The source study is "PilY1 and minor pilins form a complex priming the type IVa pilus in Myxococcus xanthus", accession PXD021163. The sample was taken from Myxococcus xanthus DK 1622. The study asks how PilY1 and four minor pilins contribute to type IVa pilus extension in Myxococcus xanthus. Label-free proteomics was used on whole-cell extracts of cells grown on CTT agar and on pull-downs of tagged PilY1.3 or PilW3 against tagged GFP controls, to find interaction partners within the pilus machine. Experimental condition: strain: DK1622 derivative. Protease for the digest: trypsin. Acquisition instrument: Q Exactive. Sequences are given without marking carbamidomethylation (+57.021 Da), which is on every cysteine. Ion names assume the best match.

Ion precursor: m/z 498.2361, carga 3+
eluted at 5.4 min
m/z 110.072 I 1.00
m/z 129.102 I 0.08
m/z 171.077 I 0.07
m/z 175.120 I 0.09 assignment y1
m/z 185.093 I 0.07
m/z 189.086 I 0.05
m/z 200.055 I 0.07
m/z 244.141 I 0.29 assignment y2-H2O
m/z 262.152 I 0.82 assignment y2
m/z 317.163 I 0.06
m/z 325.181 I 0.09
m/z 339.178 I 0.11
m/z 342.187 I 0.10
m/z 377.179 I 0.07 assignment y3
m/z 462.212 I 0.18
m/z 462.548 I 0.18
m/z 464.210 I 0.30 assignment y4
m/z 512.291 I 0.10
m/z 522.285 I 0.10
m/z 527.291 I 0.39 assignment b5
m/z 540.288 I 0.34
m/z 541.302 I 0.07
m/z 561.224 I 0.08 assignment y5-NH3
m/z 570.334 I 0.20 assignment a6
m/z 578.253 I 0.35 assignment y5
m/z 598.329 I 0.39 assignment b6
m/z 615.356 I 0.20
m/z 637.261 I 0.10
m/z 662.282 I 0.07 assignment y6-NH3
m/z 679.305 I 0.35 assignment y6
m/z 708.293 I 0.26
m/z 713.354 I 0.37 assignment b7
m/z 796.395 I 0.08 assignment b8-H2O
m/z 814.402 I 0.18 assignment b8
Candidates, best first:
  LRDAAADTTNSDSR (confidence 99%)
Modifications: none
Formula: C57H97N21O26
Error: -3.3 ppm
Order not shown by the fragments: L1-A5